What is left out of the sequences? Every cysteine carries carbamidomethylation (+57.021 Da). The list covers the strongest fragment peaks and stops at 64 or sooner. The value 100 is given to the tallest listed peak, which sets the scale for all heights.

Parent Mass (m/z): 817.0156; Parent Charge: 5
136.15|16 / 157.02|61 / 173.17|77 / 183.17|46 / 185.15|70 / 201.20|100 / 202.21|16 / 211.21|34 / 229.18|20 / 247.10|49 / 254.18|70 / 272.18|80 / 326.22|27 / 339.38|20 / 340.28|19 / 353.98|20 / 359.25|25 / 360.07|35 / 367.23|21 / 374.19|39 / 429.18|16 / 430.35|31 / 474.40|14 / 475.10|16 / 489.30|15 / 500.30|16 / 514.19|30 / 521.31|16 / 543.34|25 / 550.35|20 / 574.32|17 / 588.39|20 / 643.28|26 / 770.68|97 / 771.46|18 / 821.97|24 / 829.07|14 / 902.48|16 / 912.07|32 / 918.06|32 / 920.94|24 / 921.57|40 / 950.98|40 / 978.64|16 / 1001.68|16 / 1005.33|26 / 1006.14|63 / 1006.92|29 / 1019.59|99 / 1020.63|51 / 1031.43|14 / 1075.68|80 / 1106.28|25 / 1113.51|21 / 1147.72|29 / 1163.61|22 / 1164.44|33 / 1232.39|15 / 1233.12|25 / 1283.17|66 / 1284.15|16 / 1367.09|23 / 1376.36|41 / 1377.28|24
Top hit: LASLMDIDPIYVWTHDSIGLGEDGPTHQPIEHLAALR
Assignment confidence: high, 99%
Lower-ranked matches: n/a
Modified residues: none
Formula: C183H282N48O56S
Error: +0.0 ppm
Backbone bonds with an ion: 15 of 36
Stretches of unproven order: L1-A2, M5-I7, D8-T14, S17-I18, G19-L20, G21-D23, G24-H27, P29-H32, A35-R37
Identified fragments: Y immonium 136.15, a2 or y1-H2O 157.02, b2 185.15, b3-H2O 254.18, b3 272.18, y3 359.25, b4-H2O 367.23, y4 430.35, y5 543.34, y10^2+ 574.32, y14^2+ 770.68, y23^3+ 821.97, y17^2+ 920.94, y9-H2O 1001.68, y19^2+ 1006.14, y9 1019.59, y9 isotope 1020.63, y21^2+ 1106.28, y30^3+ 1113.51, y10 1147.72, y22^2+ 1163.61, y23^2+ or b11 1232.39, y33^3+ 1233.12

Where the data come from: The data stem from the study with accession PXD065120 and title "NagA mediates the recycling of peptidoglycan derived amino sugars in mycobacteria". The sample under study is from Mycolicibacterium smegmatis. Conditions of this sample: material: whole cells; medium: Middlebrook 7H9; time: mid-exponential phase (OD600 0.8); genotype: wild type. The peptides come from proteins digested with trypsin. Instrument for these spectra: Orbitrap Fusion. Low-resolution MS/MS; allow 0.5 m/z on fragment masses.